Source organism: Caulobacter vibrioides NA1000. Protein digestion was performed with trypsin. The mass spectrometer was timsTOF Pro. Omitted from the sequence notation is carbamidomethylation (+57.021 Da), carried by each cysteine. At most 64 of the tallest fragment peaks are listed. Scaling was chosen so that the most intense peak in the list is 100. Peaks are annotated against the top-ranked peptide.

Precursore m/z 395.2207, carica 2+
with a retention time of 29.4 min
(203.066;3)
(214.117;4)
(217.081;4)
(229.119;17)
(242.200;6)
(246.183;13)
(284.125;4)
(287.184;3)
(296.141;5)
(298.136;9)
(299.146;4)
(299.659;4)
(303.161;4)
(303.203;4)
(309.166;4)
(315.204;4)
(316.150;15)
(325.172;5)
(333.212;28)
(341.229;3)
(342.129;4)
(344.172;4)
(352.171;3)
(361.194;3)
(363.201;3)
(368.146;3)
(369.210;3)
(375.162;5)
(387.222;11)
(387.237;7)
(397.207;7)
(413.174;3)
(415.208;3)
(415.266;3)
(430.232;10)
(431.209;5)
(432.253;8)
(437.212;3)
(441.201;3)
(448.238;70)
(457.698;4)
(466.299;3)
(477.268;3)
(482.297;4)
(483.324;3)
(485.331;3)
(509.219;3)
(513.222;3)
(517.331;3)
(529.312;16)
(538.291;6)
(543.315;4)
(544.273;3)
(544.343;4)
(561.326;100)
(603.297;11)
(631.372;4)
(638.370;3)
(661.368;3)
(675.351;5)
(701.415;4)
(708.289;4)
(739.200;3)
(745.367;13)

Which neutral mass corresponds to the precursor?
M = (m/z − 1.00728) × 2 = 788.427 Da.

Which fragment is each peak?
y_5 = 561.326, y_4 = 448.238, y_3 = 333.212, b_2 = 229.119, int. IDS = 316.150, y_2 = 246.183, y_4-H2O = 430.232, y_4-NH3 = 431.209, y_3-H2O = 315.204, y_5-H2O = 543.315, int. DS = 203.066

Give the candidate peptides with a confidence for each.
#1 DLIDSVK (confidence 98%)